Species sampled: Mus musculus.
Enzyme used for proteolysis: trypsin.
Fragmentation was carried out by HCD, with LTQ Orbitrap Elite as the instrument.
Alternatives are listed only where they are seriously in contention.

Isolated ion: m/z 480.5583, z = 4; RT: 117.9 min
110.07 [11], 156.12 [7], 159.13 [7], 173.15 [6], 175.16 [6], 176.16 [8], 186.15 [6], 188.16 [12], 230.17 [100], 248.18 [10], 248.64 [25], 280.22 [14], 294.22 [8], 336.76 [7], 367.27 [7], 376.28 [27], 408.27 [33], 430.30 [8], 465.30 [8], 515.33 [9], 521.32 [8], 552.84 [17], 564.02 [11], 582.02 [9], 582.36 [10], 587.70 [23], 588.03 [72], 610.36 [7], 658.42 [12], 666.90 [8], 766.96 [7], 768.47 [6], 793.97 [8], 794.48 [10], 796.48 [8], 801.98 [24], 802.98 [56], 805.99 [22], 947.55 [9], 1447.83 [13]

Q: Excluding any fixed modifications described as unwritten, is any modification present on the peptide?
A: Yes. On the peptide: a TMT 6/10/11-plex tag on the N-terminus, a TMT 6/10/11-plex tag on K1, a TMT 6/10/11-plex tag on K7 and a TMT 6/10/11-plex tag on K8.

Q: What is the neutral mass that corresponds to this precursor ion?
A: 1918.204 Da, where the mass equals 4 times (m/z − 1.00728).

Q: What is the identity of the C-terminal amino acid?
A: Lysine, written K.

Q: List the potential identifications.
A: (+229.16)-K(+229.16)LDNQEK(+229.16)K(+229.16)
Conf.: confident, 99%

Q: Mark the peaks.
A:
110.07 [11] unknown, 156.12 [7] unknown, 159.13 [7] unknown, 173.15 [6] unknown, 175.16 [6] unknown, 176.16 [8] unknown, 186.15 [6] unknown, 188.16 [12] unknown, 230.17 [100] tag ion, 248.18 [10] unknown, 248.64 [25] unknown, 280.22 [14] unknown, 294.22 [8] b1 2+, 336.76 [7] unknown, 367.27 [7] y2 2+, 376.28 [27] y1, 408.27 [33] b3 2+, 430.30 [8] unknown, 465.30 [8] b4 2+, 515.33 [9] unknown, 521.32 [8] unknown, 552.84 [17] y5 2+, 564.02 [11] unknown, 582.02 [9] unknown, 582.36 [10] unknown, 587.70 [23] unknown, 588.03 [72] unknown, 610.36 [7] y6 2+, 658.42 [12] unknown, 666.90 [8] y7 2+, 766.96 [7] unknown, 768.47 [6] unknown, 793.97 [8] unknown, 794.48 [10] unknown, 796.48 [8] unknown, 801.98 [24] unknown, 802.98 [56] unknown, 805.99 [22] unknown, 947.55 [9] unknown, 1447.83 [13] unknown

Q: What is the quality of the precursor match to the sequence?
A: The calculated value is m/z 480.5578, and the resulting error is +0.9 ppm.

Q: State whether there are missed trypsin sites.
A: It contains 2, located after K1 and K7.